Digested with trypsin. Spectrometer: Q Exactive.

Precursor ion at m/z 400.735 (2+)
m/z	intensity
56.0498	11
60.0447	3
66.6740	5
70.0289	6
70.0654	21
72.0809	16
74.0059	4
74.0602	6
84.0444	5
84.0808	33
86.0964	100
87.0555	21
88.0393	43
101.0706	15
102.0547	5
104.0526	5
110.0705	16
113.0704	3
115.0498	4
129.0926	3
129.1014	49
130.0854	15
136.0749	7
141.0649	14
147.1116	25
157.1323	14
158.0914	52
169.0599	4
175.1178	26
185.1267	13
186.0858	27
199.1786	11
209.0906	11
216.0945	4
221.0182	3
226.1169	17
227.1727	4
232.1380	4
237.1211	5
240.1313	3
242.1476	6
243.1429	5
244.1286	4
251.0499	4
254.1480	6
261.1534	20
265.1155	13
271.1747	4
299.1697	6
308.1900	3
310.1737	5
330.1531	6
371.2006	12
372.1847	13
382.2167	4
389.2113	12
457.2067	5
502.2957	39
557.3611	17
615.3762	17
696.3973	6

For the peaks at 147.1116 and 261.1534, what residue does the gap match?
The observed gap, 114.0418, agrees with the residue mass of asparagine (N), 114.0429.

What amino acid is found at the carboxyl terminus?
Lysine (K)

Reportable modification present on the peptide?
No, nothing to report.

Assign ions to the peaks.
m/z 86.0964: L/I immonium
m/z 158.0914: a2
m/z 129.1014: y1-18
m/z 502.2957: y4
m/z 84.0808: K-17 immonium
m/z 186.0858: b2
m/z 147.1116: y1
m/z 87.0555: a1
m/z 261.1534: y2
m/z 615.3762: y5
m/z 101.0706: Q immonium
m/z 130.0854: y1-17
m/z 157.1323: internal AI-28
m/z 185.1267: internal AI
m/z 372.1847: y3-17
m/z 371.2006: y3-18
m/z 389.2113: y3
m/z 199.1786: internal II-28
m/z 242.1476: internal IQ
m/z 299.1697: b3
m/z 84.0444: Q-17 immonium
m/z 243.1429: y2-18
m/z 244.1286: y2-17
m/z 271.1747: a3
m/z 169.0599: b2-17
m/z 227.1727: internal II
m/z 308.1900: y5^2+

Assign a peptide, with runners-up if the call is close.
{"NAIIQNK": "confident, 99%"}

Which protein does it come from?
Protein arginine N-methyltransferase 1 (HMT1, P38074), residues 48 to 54.

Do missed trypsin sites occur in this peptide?
None were missed.

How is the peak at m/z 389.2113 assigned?
At m/z 389.2113: y3, corresponding to the last 3 residues (QNK), charge 1+.